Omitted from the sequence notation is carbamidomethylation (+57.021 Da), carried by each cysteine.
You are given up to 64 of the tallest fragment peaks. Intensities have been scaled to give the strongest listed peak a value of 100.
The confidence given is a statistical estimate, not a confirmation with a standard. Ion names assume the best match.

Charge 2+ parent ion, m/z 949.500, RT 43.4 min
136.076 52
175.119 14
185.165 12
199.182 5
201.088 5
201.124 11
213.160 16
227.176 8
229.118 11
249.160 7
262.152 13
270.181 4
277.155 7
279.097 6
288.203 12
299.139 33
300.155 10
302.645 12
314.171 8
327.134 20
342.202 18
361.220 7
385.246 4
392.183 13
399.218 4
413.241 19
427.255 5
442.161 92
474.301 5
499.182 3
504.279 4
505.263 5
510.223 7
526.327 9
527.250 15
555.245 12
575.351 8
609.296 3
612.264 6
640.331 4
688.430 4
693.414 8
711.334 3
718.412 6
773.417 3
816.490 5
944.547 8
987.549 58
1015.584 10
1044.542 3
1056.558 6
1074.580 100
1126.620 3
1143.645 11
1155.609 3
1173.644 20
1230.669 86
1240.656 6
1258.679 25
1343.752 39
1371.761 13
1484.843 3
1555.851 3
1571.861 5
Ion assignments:
  175.119 y1
  288.203 y2
  504.279 y4
  718.412 y6
  987.549 y9
  1074.580 y10
  1173.644 y11
  1230.669 y12
  1343.752 y13
  1571.861 y15
  327.134 b2
  442.161 b3
  555.245 b4
  299.139 a2
  527.250 a4
  199.182 int(IL-28)
  201.124 int(LS)
  227.176 int(IL)
  229.118 int(DI)
  270.181 int(LGV)
  279.097 int(YD)
  392.183 int(YDI)
  505.263 int(YDIL)
  136.076 Y immonium
Possible sequences:
#1 YYDILGVSPTATLSEIR (99%)
Elemental formula: C86H136N20O28
Theoretical neutral mass: 1896.9833 Da
Bond coverage: 11 of 16
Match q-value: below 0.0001
Source protein: DnaJ subfamily A (EmuJ_000101800, A0A087VYQ3)
Location: 7-23
Organism: Echinococcus multilocularis
Stretches of unproven order: P9-A11, T12-L13, S14-E15
Probably co-isolated: IVEALIDQAQQLTLVSR [z=2] - b2 213.160, y2 262.152, b3 342.202, y3 361.220, b4 413.241, y4 474.301, b5 526.327, y5 575.351, y7 816.490, y8 944.547, y9 1015.584, y10 1143.645, y11 1258.679, y12 1371.761, y13 1484.843

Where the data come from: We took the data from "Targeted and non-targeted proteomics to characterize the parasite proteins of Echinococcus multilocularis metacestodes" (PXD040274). Taxonomy: Echinococcus multilocularis. Sample details: material: metacestode vesicle tissue; method: nanoLC C18, Q Exactive, data-dependent label-free. The proteins underwent trypsin digestion. Fragmentation type: HCD.